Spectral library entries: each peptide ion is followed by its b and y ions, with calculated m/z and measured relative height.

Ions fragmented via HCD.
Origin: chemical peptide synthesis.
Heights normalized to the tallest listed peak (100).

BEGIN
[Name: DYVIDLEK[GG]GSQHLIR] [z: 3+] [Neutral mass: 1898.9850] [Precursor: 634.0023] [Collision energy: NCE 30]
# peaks
Masse 175.119, Int. 13 "y1"
Masse 269.677, Int. 2 "y4++"
Masse 279.098, Int. 73 "b2"
Masse 288.203, Int. 10 "y2"
Masse 378.166, Int. 28 "b3"
Masse 401.287, Int. 7 "y3"
Masse 526.802, Int. 15 "y8++"
Masse 538.346, Int. 11 "y4"
Masse 591.323, Int. 14 "y9++"
Masse 647.865, Int. 34 "y10++"
Masse 666.405, Int. 3 "y5"
Masse 705.378, Int. 79 "y11++"
Masse 753.437, Int. 13 "y6"
Masse 761.920, Int. 100 "y12++"
Masse 810.458, Int. 31 "y7"
Masse 811.455, Int. 60 "y13++"
Masse 1052.596, Int. 11 "y8"
Masse 1181.639, Int. 4 "y9"
END

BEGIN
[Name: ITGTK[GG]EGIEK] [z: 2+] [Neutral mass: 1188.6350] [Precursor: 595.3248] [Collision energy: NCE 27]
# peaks
Masse 147.113, Int. 9 "y1"
Masse 215.139, Int. 29 "b2"
Masse 276.155, Int. 8 "y2"
Masse 373.208, Int. 2 "b4"
Masse 401.209, Int. 1 "b7++"
Masse 409.224, Int. 2 "y6++"
Masse 446.261, Int. 11 "y4"
Masse 459.748, Int. 7 "y7++"
Masse 488.259, Int. 41 "y8++"
Masse 538.783, Int. 94 "y9++"
Masse 575.304, Int. 12 "y5"
Masse 615.346, Int. 3 "b5"
Masse 744.389, Int. 5 "b6"
Masse 801.410, Int. 2 "b7"
Masse 817.441, Int. 13 "y6"
Masse 914.494, Int. 5 "b8"
Masse 918.489, Int. 11 "y7"
Masse 975.511, Int. 100 "y8"
Masse 1043.537, Int. 6 "b9"
Masse 1076.558, Int. 36 "y9"
END

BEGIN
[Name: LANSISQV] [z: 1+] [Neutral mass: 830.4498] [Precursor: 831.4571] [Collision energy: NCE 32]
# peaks
Masse 185.128, Int. 27 "b2"
Masse 246.145, Int. 15 "y2"
Masse 299.171, Int. 39 "b3"
Masse 333.177, Int. 29 "y3"
Masse 386.203, Int. 100 "b4"
Masse 446.261, Int. 8 "y4"
Masse 499.287, Int. 22 "b5"
Masse 586.320, Int. 14 "b6"
Masse 714.378, Int. 8 "b7"
END

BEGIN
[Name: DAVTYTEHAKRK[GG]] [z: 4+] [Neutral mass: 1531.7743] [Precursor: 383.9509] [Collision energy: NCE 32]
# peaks
Masse 187.071, Int. 52 "b2"
Masse 261.156, Int. 5 "y1"
Masse 286.140, Int. 4 "b3"
Masse 308.698, Int. 4 "y4++"
Masse 377.228, Int. 74 "y5++"
Masse 417.257, Int. 11 "y2"
Masse 441.749, Int. 18 "y6++"
Masse 492.273, Int. 100 "y7++"
Masse 545.352, Int. 14 "y3"
Masse 573.804, Int. 68 "y8++"
Masse 616.389, Int. 60 "y4"
Masse 624.328, Int. 58 "y9++"
Masse 753.448, Int. 46 "y5"
Masse 882.490, Int. 21 "y6"
Masse 983.538, Int. 20 "y7"
END

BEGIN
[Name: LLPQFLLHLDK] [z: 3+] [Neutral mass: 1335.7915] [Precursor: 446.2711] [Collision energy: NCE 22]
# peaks
Masse 227.175, Int. 13 "b2"
Masse 262.140, Int. 1 "y2"
Masse 375.224, Int. 1 "y3"
Masse 507.293, Int. 1 "y8++"
Masse 512.283, Int. 2 "y4"
Masse 555.819, Int. 100 "y9++"
Masse 612.361, Int. 2 "y10++"
Masse 625.367, Int. 1 "y5"
Masse 738.451, Int. 2 "y6"
Masse 885.519, Int. 6 "y7"
END

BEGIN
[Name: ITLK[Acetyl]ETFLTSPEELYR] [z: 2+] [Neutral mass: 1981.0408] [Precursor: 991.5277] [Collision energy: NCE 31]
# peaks
Masse 175.119, Int. 19 "y1"
Masse 215.139, Int. 15 "b2"
Masse 338.182, Int. 6 "y2"
Masse 451.266, Int. 7 "y3"
Masse 580.309, Int. 7 "y4"
Masse 806.404, Int. 44 "y6"
Masse 893.436, Int. 48 "y7"
Masse 994.484, Int. 100 "y8"
Masse 1107.568, Int. 57 "y9"
Masse 1254.636, Int. 45 "y10"
Masse 1355.684, Int. 62 "y11"
Masse 1484.727, Int. 49 "y12"
Masse 1654.832, Int. 6 "y13"
END

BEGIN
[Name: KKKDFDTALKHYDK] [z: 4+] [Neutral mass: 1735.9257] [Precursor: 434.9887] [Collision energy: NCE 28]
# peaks
Masse 129.102, Int. 100 "b2++"
Masse 147.113, Int. 29 "y1"
Masse 250.663, Int. 8 "b4++"
Masse 257.197, Int. 4 "b2"
Masse 262.140, Int. 12 "y2"
Masse 281.635, Int. 83 "y4++"
Masse 324.197, Int. 4 "b5++"
Masse 325.847, Int. 4 "y8+++"
Masse 345.682, Int. 8 "y5++"
Masse 364.189, Int. 4 "y9+++"
Masse 381.711, Int. 17 "b6++"
Masse 402.224, Int. 12 "y6++"
Masse 413.212, Int. 4 "y10+++"
Masse 425.203, Int. 42 "y3"
Masse 432.235, Int. 17 "b7++"
Masse 437.743, Int. 21 "y7++"
Masse 438.251, Int. 17 "b11+++"
Masse 467.753, Int. 17 "b8++"
Masse 488.267, Int. 50 "y8++"
Masse 494.253, Int. 8 "y12+++"
Masse 524.295, Int. 17 "b9++"
Masse 530.947, Int. 33 "b13+++"
Masse 536.951, Int. 62 "y13+++"
Masse 545.780, Int. 29 "y9++"
Masse 562.262, Int. 38 "y4"
Masse 588.343, Int. 4 "b10++"
Masse 619.314, Int. 12 "y10++"
Masse 676.828, Int. 8 "y11++"
Masse 690.357, Int. 8 "y5"
Masse 740.875, Int. 8 "y12++"
Masse 803.441, Int. 4 "y6"
Masse 1047.583, Int. 8 "b9"
END

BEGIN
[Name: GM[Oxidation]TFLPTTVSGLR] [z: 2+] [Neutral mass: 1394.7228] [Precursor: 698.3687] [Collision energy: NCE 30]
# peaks
Masse 175.119, Int. 2 "y1"
Masse 205.064, Int. 10 "b2"
Masse 306.112, Int. 10 "b3"
Masse 415.740, Int. 4 "y8++"
Masse 432.257, Int. 4 "y4"
Masse 453.180, Int. 4 "b4"
Masse 472.282, Int. 1 "y9++"
Masse 531.325, Int. 2 "y5"
Masse 566.264, Int. 3 "b5"
Masse 632.373, Int. 2 "y6"
Masse 733.420, Int. 3 "y7"
Masse 830.473, Int. 100 "y8"
Masse 943.557, Int. 21 "y9"
Masse 1090.625, Int. 9 "y10"
Masse 1191.673, Int. 9 "y11"
END